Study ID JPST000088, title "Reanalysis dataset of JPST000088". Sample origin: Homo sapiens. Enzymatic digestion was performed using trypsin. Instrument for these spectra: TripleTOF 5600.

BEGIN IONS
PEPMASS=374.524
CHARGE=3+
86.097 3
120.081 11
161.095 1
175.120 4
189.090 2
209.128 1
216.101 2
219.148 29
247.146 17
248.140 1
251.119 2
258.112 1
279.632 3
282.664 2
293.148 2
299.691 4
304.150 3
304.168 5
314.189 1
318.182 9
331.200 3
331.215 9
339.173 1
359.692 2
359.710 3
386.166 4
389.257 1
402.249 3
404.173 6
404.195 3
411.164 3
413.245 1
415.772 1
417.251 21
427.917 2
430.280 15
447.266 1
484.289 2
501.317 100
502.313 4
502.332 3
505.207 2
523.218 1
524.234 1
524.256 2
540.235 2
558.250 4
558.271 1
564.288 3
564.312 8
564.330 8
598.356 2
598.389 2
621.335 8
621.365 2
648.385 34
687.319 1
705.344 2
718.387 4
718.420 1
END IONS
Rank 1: TSSQPGFLER
Reliability: 0.99
Alternative assignments: none
PTMs: none
Formula: C48H76N14O17
Share of listed intensity explained: 26%
Bonds covered: 7 of 9
Organism: Homo sapiens
Residues the ladder does not order: T1-S2, S3-Q4
Fragment assignments:
mz,ion
175.120,y1
304.168,y2
417.251,y3
209.128,y3(2+)
564.312,y4
282.664,y4(2+)
621.335,y5
718.387,y6
359.692,y6(2+)
189.090,b2
404.173,b4
558.250,b6
258.112,b3-H2O
386.166,b4-H2O
540.235,b6-H2O
687.319,b7-H2O
161.095,a2
318.182,internal GFL
86.097,imm. L/I
120.081,imm. F